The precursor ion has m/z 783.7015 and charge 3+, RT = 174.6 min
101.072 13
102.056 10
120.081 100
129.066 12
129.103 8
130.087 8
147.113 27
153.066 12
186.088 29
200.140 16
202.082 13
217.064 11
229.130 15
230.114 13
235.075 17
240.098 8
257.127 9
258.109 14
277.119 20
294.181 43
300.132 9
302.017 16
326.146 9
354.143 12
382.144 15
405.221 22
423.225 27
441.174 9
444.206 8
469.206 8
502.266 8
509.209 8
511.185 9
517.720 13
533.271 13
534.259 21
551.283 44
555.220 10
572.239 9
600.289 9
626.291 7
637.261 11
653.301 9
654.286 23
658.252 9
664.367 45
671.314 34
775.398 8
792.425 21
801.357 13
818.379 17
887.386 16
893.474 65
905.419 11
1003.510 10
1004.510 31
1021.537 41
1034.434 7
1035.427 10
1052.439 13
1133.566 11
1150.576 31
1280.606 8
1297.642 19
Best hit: AGGANSNVFSM(ox)FEQTQIQEFK - secure
Mods: oxidation on M11
Formula: C102H153N27O35S
Precursor mass error: +3.6 ppm
Matched intensity: 85%
Protein: Myosin regulatory light chain 2, ventricular/cardiac muscle isoform (MYL2, P10916)
Measured neutral mass: 2348.083 Da
Order taken from the database: A1-G2, N5-N7
Ions assigned: {"101.072": "a2", "102.056": "imm(E)", "120.081": "imm(F)", "129.066": "b2", "129.103": "y1-H2O", "130.087": "y1-NH3", "147.113": "y1", "186.088": "b3", "202.082": "internal NS", "217.064": "internal SM(ox)-H2O", "229.130": "a4", "230.114": "internal QT", "235.075": "internal SM(ox)", "240.098": "internal EQ-H2O", "257.127": "b4", "258.109": "internal EQ", "277.119": "internal FE", "294.181": "y2", "300.132": "internal GGAN", "354.143": "b5-NH3", "382.144": "internal FSM(ox)", "423.225": "y3", "441.174": "b6-NH3", "502.266": "y8-H2O^2", "511.185": "internal SM(ox)FE", "533.271": "y4-H2O", "534.259": "y4-NH3", "551.283": "y4", "555.220": "b7-NH3", "572.239": "b7", "653.301": "b8-H2O", "654.286": "b8-NH3", "664.367": "y5", "671.314": "b8", "775.398": "y6-NH3", "792.425": "y6", "801.357": "b9-NH3", "818.379": "b9", "893.474": "y7", "905.419": "b10", "1003.510": "y8-H2O", "1004.510": "y8-NH3", "1021.537": "y8", "1034.434": "b11-H2O", "1035.427": "b11-NH3", "1052.439": "b11", "1150.576": "y9", "1280.606": "y10-NH3", "1297.642": "y10"}

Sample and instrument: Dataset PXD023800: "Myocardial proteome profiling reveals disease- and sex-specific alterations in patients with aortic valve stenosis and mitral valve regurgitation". The biological material was derived from Homo sapiens. The sample: run type: pooled QC; method: Q Exactive HF-X, label-free data-dependent acquisition, unfractionated. The protein sample was treated with trypsin for digestion. Method used for fragmentation: HCD.